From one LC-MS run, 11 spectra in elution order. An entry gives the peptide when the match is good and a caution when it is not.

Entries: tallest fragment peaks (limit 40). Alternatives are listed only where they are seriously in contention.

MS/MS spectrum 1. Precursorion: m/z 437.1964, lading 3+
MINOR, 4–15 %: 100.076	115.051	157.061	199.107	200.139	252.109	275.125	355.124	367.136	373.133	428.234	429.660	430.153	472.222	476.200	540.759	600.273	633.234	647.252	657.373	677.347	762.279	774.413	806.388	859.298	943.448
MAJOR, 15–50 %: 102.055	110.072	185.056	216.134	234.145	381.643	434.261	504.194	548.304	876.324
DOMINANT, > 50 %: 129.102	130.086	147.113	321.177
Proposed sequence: NN[Deamidated]HHEENISSK, probability 0.55; N[Deamidated]NHHEENISSK, probability 0.45
Too few site-determining ions to place the modification firmly.
Taxon: Mus musculus | Observed mass: 1308.567 Da
Assigned peaks, taking the likeliest candidate: 102.055 (imm E), 110.072 (imm H), 129.102 (y1-H2O), 130.086 (y1-NH3), 147.113 (y1), 216.134 (y2-H2O), 234.145 (y2), 275.125 (int. HH), 321.177 (y3), 367.136 (b3), 373.133 (b6-NH3++), 381.643 (b6++), 429.660 (b7-H2O++), 430.153 (b7-NH3++), 434.261 (y4), 476.200 (a4), 504.194 (b4), 540.759 (y9++), 548.304 (y5), 633.234 (b5), 677.347 (y6), 762.279 (b6), 806.388 (y7), 859.298 (b7-NH3), 876.324 (b7), 943.448 (y8)

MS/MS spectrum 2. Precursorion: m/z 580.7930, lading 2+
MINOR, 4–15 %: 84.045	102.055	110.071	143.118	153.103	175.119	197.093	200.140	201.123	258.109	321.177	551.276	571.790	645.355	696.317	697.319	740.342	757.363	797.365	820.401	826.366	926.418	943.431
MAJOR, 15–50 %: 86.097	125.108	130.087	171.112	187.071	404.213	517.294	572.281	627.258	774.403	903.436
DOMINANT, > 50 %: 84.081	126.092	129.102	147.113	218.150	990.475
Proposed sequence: [Acetyl]-KSEEQIGEAK, probability 0.90
Modifications: acetylation on the N-terminus | Calculated mass: 1159.5721 Da | Taxon: Mus musculus | Observed mass: 1159.571 Da | Residues the ladder does not order: G7-E8
Assigned peaks: 84.045 (imm E-H2O), 84.081 (imm K-NH3), 86.097 (imm L/I), 102.055 (imm E), 129.102 (y1-H2O), 130.087 (y1-NH3), 143.118 (a1), 147.113 (y1), 171.112 (b1), 187.071 (int. GE), 200.140 (y2-H2O), 201.123 (y2-NH3), 218.150 (y2), 258.109 (int. EQ), 404.213 (y4), 517.294 (y5), 571.790 (p-H2O++), 572.281 (p-NH3++), 627.258 (b5-NH3), 645.355 (y6), 740.342 (b6-NH3), 757.363 (b6), 774.403 (y7), 797.365 (b7-NH3), 903.436 (y8), 926.418 (b8-NH3), 943.431 (b8), 990.475 (y9)

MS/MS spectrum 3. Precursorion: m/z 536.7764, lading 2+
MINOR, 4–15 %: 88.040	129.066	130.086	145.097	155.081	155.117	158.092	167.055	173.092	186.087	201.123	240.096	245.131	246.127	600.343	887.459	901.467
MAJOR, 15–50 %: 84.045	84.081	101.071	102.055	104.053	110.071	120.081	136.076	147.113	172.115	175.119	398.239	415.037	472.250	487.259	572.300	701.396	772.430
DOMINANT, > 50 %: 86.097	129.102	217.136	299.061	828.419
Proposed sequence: MIGAQSSPGPK, probability 0.75
Observed mass: 1071.538 Da
Assigned peaks: 84.045 (imm Q-NH3), 84.081 (imm K-NH3), 86.097 (imm L/I), 101.071 (imm Q), 104.053 (imm M), 129.102 (y1-H2O), 130.086 (y1-NH3), 147.113 (y1), 217.136 (a2), 245.131 (b2), 398.239 (y4), 572.300 (y6), 828.419 (y9)

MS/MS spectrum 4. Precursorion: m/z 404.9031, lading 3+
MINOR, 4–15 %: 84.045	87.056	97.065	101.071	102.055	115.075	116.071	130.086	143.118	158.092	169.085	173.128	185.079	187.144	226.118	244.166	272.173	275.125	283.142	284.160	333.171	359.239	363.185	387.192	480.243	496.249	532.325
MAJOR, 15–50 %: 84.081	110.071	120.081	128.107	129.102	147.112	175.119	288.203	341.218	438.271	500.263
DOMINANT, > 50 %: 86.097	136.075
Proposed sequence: unidentified
Observed mass: 1211.687 Da

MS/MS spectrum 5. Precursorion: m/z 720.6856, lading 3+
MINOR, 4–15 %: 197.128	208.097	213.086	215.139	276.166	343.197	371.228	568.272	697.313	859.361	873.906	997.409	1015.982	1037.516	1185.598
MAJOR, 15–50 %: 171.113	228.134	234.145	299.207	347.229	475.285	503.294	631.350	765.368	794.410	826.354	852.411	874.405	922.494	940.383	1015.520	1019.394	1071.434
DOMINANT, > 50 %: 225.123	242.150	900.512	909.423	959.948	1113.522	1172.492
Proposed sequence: LQTASDESYKDPTNIQLSK, carrying a sodium ion in place of a proton (+21.982 Da) at an undetermined site, probability 0.40
Observed mass: 2159.035 Da
Assigned peaks: 225.123 (b2-NH3), 234.145 (y2), 242.150 (b2), 343.197 (b3), 347.229 (y3), 475.285 (y4), 873.906 (y15++), 900.512 (y8), 909.423 (y16++), 959.948 (y17++), 1037.516 (y9)

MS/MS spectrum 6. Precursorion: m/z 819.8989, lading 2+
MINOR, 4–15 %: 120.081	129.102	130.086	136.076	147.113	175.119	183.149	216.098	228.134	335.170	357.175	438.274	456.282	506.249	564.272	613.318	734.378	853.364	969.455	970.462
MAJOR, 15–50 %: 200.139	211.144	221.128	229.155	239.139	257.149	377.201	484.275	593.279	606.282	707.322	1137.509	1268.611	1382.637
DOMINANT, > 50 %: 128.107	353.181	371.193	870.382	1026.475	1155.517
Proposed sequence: [Acetyl]-LTNLEGVYNSETEK, probability 0.85
Modifications: acetylation on the N-terminus | Calculated mass: 1637.7784 Da | Taxon: Mus musculus | Observed mass: 1637.783 Da | Residues the ladder does not order: L1-T2, T12-E13
Assigned peaks: 128.107 (a1), 129.102 (y1-H2O), 130.086 (y1-NH3), 136.076 (imm Y), 147.113 (y1), 200.139 (int. NL-CO), 216.098 (int. TN), 228.134 (int. NL), 229.155 (a2), 239.139 (b2-H2O), 257.149 (b2), 353.181 (b3-H2O), 357.175 (int. NLE), 371.193 (b3), 377.201 (y3), 456.282 (a4), 484.275 (b4), 506.249 (y4), 593.279 (y5), 613.318 (b5), 707.322 (y6), 853.364 (y7-NH3), 870.382 (y7), 969.455 (y8), 970.462 (y8 M+1), 1026.475 (y9), 1137.509 (y10-H2O), 1155.517 (y10), 1268.611 (y11), 1382.637 (y12)

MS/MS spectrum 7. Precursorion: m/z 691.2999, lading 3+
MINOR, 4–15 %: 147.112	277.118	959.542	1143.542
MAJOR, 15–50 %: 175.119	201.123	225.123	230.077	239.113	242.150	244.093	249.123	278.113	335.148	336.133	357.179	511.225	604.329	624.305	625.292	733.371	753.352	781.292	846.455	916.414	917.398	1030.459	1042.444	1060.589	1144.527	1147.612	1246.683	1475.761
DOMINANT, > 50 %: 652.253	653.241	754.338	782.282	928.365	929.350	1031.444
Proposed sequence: THNSALEYN[Deamidated]IFEGMEC[Carbamidomethyl]R, probability 0.65
Observed mass: 2070.878 Da
Assigned peaks: 175.119 (y1), 239.113 (b2), 249.123 (int. FE-CO), 277.118 (int. FE), 335.148 (y2), 336.133 (b3-NH3), 511.225 (b5), 624.305 (b6), 652.253 (y5), 753.352 (b7), 781.292 (y6), 916.414 (b8), 917.398 (y15++), 928.365 (y7), 1031.444 (b9), 1144.527 (b10)

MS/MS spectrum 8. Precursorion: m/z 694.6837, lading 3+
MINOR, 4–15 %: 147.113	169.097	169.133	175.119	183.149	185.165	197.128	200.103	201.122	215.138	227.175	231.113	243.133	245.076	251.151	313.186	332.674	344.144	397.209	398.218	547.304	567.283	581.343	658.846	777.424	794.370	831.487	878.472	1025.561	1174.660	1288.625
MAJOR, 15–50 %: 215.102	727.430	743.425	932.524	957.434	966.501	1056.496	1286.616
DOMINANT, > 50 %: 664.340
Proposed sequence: LLDHGEEYVFTLPSAYAR via the M+1 peak, probability 0.99
Modifications: none | Calculated mass: 2080.0266 Da | Taxon: Mus musculus | Observed mass: 2081.029 Da (M+1 peak) | Residues the ladder does not order: D3-E7, S14-A17
Assigned peaks: 175.119 (y1), 197.128 (int. TL-H2O), 215.138 (int. TL), 227.175 (b2), 332.674 (y6++), 567.283 (y5), 664.340 (y6), 777.424 (y7), 794.370 (b7), 878.472 (y8), 957.434 (b8), 1056.496 (b9)

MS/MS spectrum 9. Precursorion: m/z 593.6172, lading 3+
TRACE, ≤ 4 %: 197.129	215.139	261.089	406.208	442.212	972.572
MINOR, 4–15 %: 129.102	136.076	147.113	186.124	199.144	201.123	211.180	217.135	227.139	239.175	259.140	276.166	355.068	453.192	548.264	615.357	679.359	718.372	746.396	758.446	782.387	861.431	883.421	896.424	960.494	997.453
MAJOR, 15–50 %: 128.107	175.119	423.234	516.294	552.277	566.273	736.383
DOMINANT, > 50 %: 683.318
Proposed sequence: [Acetyl]-LC[Carbamidomethyl]HLLGM[Oxidation]NVMEFTR, probability 0.90
Modifications: acetylation on the N-terminus, carbamidomethylation on C2 and oxidation on M7 | Calculated mass: 1777.8314 Da | Taxon: Mus musculus | Observed mass: 1777.830 Da | Residues the ladder does not order: L1-H3
Assigned peaks: 128.107 (a1), 175.119 (y1), 259.140 (y2-NH3), 261.089 (int. ME), 276.166 (y2), 406.208 (y3-NH3), 423.234 (y3), 442.212 (b7++), 453.192 (b3), 548.264 (b4-H2O), 552.277 (y4), 566.273 (b4), 679.359 (b5), 683.318 (y5), 718.372 (b6-H2O), 736.383 (b6), 782.387 (y6), 883.421 (b7), 896.424 (y7), 997.453 (b8)

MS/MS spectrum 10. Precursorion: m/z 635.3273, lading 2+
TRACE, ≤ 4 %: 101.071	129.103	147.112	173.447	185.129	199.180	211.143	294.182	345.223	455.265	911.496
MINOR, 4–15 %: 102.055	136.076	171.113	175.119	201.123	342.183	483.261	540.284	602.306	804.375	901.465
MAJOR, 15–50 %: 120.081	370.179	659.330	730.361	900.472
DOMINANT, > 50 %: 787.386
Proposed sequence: C[Pyro-carbamidomethyl]LIIGAGPC[Carbamidomethyl]GLR, probability 0.70
Observed mass: 1268.640 Da
Assigned peaks: 171.113 (int. IG), 175.119 (y1), 342.183 (a3), 345.223 (y3), 370.179 (b3), 455.265 (a4), 483.261 (b4), 540.284 (b5), 602.306 (y5), 659.330 (y6), 730.361 (y7), 787.386 (y8), 900.472 (y9)

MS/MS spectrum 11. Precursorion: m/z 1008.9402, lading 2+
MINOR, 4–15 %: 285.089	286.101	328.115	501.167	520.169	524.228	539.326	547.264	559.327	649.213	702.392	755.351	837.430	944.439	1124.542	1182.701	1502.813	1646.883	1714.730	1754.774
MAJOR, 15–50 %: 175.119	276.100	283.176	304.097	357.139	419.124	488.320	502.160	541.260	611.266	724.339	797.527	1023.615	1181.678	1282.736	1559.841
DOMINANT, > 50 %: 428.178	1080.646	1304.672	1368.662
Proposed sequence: [Carbamyl]-MEDTEPFSAELLSAMM[Oxidation]R, probability 0.45; [Carbamyl]-MEDTEPFSAELLSAM[Oxidation]MR, probability 0.40
Too few site-determining ions to place the modification firmly.
Taxon: Mus musculus | Observed mass: 2015.866 Da
Assigned peaks, taking the likeliest candidate: 175.119 (y1), 276.100 (a2), 304.097 (b2), 419.124 (b3), 502.160 (b4-H2O), 520.169 (b4), 524.228 (y4), 547.264 (y5-CH4SO), 611.266 (y5), 649.213 (b5), 724.339 (y6), 837.430 (y7), 1124.542 (y10), 1304.672 (y12-CH4SO), 1368.662 (y12)

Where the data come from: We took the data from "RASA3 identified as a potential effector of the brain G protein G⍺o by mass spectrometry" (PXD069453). Taxonomy: Mus musculus. Conditions of this sample: material: whole brain lysate immunoprecipitate; treatment: anti-Gαo IP, GTPγS; dose: 100 µM nucleotide; extract: gel plug in-gel tryptic digest. Digestion enzyme: trypsin. MS used: Q Exactive Plus.